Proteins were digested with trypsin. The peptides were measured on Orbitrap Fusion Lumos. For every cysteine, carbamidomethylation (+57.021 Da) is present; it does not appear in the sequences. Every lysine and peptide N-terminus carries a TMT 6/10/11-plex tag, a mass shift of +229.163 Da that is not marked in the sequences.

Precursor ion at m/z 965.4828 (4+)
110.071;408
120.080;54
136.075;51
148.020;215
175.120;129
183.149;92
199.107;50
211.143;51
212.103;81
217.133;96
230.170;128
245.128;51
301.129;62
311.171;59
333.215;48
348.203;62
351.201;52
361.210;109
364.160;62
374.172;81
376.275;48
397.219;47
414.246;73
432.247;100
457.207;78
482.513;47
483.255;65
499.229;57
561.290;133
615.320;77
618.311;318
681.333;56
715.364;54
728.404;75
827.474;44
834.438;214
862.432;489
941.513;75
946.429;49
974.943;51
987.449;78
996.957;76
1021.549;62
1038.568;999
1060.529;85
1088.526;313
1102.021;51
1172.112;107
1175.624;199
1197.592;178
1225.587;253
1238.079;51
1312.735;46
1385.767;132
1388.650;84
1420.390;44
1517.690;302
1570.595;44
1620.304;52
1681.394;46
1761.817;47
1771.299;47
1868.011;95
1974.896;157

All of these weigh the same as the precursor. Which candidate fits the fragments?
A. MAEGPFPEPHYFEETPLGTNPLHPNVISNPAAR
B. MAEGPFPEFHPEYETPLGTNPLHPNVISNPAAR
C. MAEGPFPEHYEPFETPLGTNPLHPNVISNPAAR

C fits best. Matched b and y ions stand at 18 for A, 18 for B and 21 for C.

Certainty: 99%
Ions assigned: y1 175.12 | y4 414.25 | y6 615.32 | y7 728.40 | y8 827.47 | y9 941.51 | y10 1038.57 | y11 1175.62 | y13 1385.77 | y18 1868.01 | b1 361.21 | b2 432.25 | b3 561.29 | b4 618.31 | b5 715.36 | b6 862.43 | b8 1088.53 | b9 1225.59 | b10 1388.65 | b11 1517.69 | b13 1761.82 | y4-NH3 397.22 | y10-NH3 1021.55 | b15-H2O++ 987.45 | a1 333.22 | a6 834.44 | a8 1060.53 | a9 1197.59 | int(PL-CO) 183.15 | int(TP) 199.11 | int(PL) 211.14 | int(NP) 212.10 | int(PF-CO) 217.13 | int(PF) 245.13 | int(HY) 301.13 | int(PNV) 311.17 | int(PLH) 348.20 | int(PEH) 364.16 | int(FPE) 374.17 | int(PLGTN) 483.26 | Imm-H 110.07 | Imm-F 120.08 | Imm-Y 136.08 | intact tag 230.17